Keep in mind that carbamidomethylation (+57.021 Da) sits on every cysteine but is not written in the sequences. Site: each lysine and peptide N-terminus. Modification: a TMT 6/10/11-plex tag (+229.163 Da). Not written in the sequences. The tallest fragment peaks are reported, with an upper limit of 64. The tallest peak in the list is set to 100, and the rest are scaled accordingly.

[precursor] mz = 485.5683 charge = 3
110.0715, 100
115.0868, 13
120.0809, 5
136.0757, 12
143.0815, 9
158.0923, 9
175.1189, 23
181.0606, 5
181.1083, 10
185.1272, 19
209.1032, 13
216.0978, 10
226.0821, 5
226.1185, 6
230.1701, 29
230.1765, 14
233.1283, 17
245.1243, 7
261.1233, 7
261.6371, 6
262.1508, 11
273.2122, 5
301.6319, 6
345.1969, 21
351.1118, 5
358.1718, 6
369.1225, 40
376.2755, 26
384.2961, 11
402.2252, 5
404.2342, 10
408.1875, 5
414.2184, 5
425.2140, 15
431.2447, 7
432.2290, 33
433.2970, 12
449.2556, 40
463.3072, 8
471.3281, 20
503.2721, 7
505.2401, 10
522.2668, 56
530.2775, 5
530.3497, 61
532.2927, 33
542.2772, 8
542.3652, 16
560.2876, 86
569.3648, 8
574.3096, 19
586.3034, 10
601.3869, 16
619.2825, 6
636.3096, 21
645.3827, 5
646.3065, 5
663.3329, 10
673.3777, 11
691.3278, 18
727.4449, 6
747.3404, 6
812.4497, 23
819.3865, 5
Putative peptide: DSQMQNPYSR, 99%
Mods: only the fixed ones
Formula: C57[13C]4H96N17[15N]O21S
Monoisotopic mass: 1453.6823 Da
Mass error: +0.6 ppm
Explained intensity: 42%
Protein match: Mucin-13 (MUC13, Q9H3R2)
Neutral mass: 1453.683 Da
Assigned peaks: 560.2876 [b3], 522.2668 [y4], 432.2290 [b2], 532.2927 [a3], 230.1701 [tag ion], 175.1189 [y1], 345.1969 [b1], 636.3096 [y5], 691.3278 [b4], 425.2140 [y3], 136.0757 [immonium Y], 262.1508 [y2], 404.2342 [a2], 663.3329 [a4], 505.2401 [y4-NH3], 158.0923 [y1-NH3], 542.2772 [b3-H2O], 245.1243 [y2-NH3], 261.6371 [y4 2+], 619.2825 [y5-NH3], 747.3404 [y6-NH3], 414.2184 [b2-H2O], 408.1875 [y3-NH3], 819.3865 [b5]

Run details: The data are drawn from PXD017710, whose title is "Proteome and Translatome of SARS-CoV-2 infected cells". Sample from Homo sapiens. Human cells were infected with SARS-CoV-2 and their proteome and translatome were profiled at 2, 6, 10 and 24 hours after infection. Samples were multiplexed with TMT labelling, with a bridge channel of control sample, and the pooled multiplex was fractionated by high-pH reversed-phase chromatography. Experimental condition: run type: fraction series; material: cells; fraction: 2. Digestion was done with trypsin. Which instrument and fragmentation? Q Exactive HF and HCD.